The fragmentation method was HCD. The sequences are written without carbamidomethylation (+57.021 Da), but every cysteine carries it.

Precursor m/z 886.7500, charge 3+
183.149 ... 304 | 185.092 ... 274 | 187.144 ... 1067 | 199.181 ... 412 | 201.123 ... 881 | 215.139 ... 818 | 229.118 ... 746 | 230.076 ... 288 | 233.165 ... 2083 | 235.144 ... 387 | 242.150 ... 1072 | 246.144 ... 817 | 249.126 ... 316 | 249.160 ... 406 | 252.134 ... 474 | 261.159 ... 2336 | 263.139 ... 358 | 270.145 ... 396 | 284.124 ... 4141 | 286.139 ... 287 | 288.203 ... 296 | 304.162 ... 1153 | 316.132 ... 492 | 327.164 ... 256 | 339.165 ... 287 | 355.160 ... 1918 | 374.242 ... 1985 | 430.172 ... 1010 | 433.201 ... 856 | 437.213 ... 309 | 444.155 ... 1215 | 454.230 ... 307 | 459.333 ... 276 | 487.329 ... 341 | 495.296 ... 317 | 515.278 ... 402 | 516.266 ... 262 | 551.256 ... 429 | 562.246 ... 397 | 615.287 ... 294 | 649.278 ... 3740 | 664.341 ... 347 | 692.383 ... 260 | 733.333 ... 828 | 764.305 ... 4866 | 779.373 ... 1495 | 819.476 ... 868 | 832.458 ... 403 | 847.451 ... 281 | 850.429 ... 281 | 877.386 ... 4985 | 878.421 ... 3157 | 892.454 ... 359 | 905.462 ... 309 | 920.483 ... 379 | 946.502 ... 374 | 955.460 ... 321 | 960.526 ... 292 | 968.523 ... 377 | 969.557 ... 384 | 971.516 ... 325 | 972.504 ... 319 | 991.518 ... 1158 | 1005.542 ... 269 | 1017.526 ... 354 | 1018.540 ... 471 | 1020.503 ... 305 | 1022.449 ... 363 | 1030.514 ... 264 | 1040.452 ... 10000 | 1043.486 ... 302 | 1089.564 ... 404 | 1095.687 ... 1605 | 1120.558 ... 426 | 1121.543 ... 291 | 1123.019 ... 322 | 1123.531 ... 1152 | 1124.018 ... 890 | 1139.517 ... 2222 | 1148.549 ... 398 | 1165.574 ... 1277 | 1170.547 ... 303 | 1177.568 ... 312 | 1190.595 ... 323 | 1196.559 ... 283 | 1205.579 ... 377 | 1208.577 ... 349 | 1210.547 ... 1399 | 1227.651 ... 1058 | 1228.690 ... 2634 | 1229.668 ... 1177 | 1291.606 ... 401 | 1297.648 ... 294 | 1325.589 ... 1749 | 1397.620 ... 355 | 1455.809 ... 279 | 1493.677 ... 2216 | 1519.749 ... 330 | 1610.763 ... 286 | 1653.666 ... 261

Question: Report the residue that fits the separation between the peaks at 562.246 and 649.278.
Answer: A gap of 87.032 fits serine (S), residue mass 87.032.

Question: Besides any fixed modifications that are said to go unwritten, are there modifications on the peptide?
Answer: Modifications to report: none.

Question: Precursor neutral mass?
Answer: Using (m/z − 1.00728) × 3, the mass is 2657.228 Da.

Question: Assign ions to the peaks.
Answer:
304.162	y2 +ER
433.201	y3 +E
562.246	y4 +E
649.278	y5 +S
764.305	y6 +D
877.386	y7 +L
1040.452	y8 +Y
1139.517	y9 +V
1210.547	y10 +A
1325.589	y11 +D
1493.677	y13 +PA
261.159	b2 +FI
374.242	b3 +L
487.329	b4 +L
819.476	b7 +FNA
1005.542	b8 +W
1165.574	b9 +C
1519.749	b13
316.132	y5-H2O++
1022.449	y8-H2O
1148.549	b9-NH3
233.165	a2
459.333	a4
201.123	int. LD-CO
229.118	int. LD
235.144	int. VY-CO
263.139	int. VY
284.124	int. PAD
286.139	int. DAV
355.160	int. PADA
444.155	int. CPAD
454.230	int. PADAV

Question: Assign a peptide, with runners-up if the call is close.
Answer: FILLFNAWCPADAVYLDSEEER
ID confidence: confident, 99%

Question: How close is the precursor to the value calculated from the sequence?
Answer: Theoretical m/z = 886.7563, thus error = -7.1 ppm.

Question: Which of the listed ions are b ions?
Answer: b2, b3, b4, b7, b8, b9 and b13.

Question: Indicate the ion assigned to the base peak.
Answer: The signal at m/z 1040.452 corresponds to y8, namely the last 8 residues (YLDSEEER), charge 1+.